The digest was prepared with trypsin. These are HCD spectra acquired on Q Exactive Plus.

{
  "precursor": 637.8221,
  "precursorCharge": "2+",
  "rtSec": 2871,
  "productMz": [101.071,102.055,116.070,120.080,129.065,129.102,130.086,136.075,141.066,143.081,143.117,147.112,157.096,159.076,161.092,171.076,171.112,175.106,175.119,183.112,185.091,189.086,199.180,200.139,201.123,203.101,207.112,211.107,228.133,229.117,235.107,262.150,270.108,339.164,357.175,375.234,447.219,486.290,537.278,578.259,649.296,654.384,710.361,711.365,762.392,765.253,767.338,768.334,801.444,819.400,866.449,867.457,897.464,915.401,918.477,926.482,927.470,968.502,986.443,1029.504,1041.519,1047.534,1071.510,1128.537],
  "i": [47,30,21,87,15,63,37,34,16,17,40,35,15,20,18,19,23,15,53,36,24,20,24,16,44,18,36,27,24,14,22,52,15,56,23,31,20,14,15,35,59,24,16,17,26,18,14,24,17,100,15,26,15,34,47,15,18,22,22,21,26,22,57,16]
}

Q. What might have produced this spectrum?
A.
1. EVQVGIAMNEGK [high, 99%]

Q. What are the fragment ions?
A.
ion	m/z
y8	819.400
y1-18	129.102
y6	649.296
b10	1071.510
b3-18	339.164
immonium Q	101.071
y9	918.477
a2	201.123
y1-17	130.086
y5	578.259
y1	147.112
a1	102.055
b2-18	211.107
y7	762.392
b3	357.175
y10-17	1029.504
y4	447.219
b11	1128.537
b2	229.117